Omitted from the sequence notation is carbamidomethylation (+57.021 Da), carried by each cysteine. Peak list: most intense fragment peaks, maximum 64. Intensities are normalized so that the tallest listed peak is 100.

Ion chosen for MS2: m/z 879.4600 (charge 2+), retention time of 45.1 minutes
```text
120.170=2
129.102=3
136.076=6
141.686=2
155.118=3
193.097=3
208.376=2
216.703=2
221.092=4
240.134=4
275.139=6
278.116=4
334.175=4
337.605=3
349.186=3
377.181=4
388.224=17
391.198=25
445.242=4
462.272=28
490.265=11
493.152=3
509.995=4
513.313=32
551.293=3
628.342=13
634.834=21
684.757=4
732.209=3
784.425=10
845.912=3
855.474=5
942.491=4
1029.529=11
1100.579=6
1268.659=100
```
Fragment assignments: {"513.313": "y5", "628.342": "y6", "784.425": "y8", "855.474": "y9", "942.491": "y10", "1029.529": "y11", "1100.579": "y12", "1268.659": "y14", "634.834": "y14^2+", "221.092": "b2", "334.175": "b3", "391.198": "b4", "490.265": "b5", "193.097": "a2", "462.272": "a5", "240.134": "PAA internal", "136.076": "immonium Y"}
Likeliest peptide: GYLGVPAASSAGVN[Deamidated]GALPR, probability 0.99
Mods: deamidation on N14 | Share of listed intensity explained: 80% | Organism: Homo sapiens | Precursor neutral mass: 1756.905 Da | Order taken from the database: G1-Y2, P6-A7, G12-V13, G15-R19

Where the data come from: The sample material stems from Homo sapiens. How were the ions fragmented? By HCD.